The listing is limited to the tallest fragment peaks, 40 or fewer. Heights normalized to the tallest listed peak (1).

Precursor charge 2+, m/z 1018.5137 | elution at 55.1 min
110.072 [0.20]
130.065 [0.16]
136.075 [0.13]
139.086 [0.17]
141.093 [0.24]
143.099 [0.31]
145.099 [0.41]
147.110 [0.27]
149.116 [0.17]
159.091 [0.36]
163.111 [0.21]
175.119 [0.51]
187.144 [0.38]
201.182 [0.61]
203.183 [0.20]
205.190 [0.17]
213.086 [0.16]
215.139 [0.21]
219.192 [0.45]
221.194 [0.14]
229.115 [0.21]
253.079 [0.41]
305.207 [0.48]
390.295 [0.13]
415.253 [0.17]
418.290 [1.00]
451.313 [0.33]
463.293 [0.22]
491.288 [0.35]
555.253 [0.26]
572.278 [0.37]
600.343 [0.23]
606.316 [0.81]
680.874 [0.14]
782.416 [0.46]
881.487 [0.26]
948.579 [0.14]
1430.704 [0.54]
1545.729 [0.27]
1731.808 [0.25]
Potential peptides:
#1 (itraq8)-WN(deam)SWFEVPLPGQDR - 0.85
#2 another sequence or form - 0.15
Elemental formula: C88[13C]7H134N23[15N]O26; Theoretical neutral mass: 2035.0106 Da; Mass error: +1.1 ppm; Intensity explained: 35%; Bonds covered: 6 of 13; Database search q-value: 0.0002; Protein: ML1 protein (ML1, A0A977J6J2); Residues whose order the peaks leave open: S3-E6, P8-L9, P10-D13
Ions assigned: 175.119 = y1; 572.278 = y5; 782.416 = y7; 881.487 = y8; 1430.704 = y12; 1545.729 = y13; 491.288 = b1; 606.316 = b2; 555.253 = y5-NH3; 463.293 = a1; 159.091 = immonium W

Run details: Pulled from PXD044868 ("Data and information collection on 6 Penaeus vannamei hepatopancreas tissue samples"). The sample under study is from Penaeus vannamei. Peptides were produced with trypsin as the protease. Spectrometer: Q Exactive HF.